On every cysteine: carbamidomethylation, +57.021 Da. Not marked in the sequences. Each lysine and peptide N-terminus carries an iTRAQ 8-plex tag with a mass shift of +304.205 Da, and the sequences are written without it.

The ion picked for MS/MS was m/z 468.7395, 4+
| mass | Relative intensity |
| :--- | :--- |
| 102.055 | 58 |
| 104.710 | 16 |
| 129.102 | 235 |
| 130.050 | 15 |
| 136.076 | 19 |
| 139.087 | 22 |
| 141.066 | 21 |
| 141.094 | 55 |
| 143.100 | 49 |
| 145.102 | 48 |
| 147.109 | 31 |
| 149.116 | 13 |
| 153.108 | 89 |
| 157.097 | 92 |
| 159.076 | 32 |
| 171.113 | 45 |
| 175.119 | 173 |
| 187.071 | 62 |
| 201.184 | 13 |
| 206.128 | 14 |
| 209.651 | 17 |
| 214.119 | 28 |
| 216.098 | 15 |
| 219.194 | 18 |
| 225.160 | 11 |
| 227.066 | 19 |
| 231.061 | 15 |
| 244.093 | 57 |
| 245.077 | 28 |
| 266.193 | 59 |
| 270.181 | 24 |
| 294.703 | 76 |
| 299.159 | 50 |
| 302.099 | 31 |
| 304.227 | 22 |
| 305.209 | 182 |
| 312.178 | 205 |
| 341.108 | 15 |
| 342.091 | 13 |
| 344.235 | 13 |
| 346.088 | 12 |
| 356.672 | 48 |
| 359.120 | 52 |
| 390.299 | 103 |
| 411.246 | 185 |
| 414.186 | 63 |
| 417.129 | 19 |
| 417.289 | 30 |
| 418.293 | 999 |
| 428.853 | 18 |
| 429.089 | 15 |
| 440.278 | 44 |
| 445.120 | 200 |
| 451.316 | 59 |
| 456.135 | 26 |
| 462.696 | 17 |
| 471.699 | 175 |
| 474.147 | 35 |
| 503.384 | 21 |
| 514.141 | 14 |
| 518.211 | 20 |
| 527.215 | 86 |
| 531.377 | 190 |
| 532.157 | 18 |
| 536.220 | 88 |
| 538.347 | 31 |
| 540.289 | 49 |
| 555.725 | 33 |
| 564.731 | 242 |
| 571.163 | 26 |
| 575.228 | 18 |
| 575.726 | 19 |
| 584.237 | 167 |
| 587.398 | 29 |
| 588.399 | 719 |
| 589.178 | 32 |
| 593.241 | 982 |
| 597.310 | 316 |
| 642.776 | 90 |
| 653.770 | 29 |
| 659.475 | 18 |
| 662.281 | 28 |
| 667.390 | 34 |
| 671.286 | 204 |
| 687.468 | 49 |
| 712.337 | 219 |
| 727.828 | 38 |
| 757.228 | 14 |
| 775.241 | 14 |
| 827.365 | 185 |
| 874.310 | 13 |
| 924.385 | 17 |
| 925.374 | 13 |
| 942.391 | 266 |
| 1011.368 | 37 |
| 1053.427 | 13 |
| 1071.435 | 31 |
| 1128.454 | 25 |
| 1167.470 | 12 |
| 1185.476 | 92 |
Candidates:
1) ILGVGGEDDDGEVHR (99%)
Mods: only the fixed ones; Theoretical neutral mass: 1870.9328 Da; Share of listed intensity explained: 84%; Bond coverage: 14 of 14; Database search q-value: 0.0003; Source protein: Tumor protein p53-inducible protein 11 (Tp53i11, B3DMA0); Observed mass: 1870.929 Da
Peak labels: y(1) 175.12, y(2) 312.18, y(3) 411.25, y(3)^2+ 206.13, y(4) 540.29, y(5) 597.31, y(5)^2+ 299.16, y(6) 712.34, y(6)^2+ 356.67, y(7) 827.37, y(7)^2+ 414.19, y(8) 942.39, y(8)^2+ 471.70, y(9) 1071.44, y(9)^2+ 536.22, y(10) 1128.45, y(10)^2+ 564.73, y(11) 1185.48, y(11)^2+ 593.24, y(12)^2+ 642.78, y(12)^3+ 428.85, y(13)^2+ 671.29, y(14)^2+ 727.83, b(1) 418.29, b(2) 531.38, b(3) 588.40, b(4) 687.47, y(8)-H2O 924.39, y(8)-H2O^2+ 462.70, y(9)-H2O 1053.43, y(9)-H2O^2+ 527.22, y(10)-H2O^2+ 555.73, y(11)-H2O 1167.47, y(11)-H2O^2+ 584.24, y(13)-H2O^2+ 662.28, a(1) 390.30, a(2) 503.38, a(4) 659.48, int. GV-CO 129.10, int. GV 157.10, int. GE-CO 159.08, int. LG 171.11, int. GE 187.07, int. GVG 214.12, int. ED-H2O 227.07, int. DD 231.06, int. GGE 244.09, int. ED 245.08, int. LGV 270.18, int. GED 302.10, int. DDD 346.09, int. GGED 359.12, int. GEDD 417.13, imm E 102.06, cleaved tag 305.21, y(8)-H2O isotope 925.37

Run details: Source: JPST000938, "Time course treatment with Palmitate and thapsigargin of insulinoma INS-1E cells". Sample species: Rattus rattus. Sample conditions: material: INS-1E insulinoma cells; strain: INS-1E. Protease: trypsin. Acquired on LTQ Orbitrap Velos with HCD.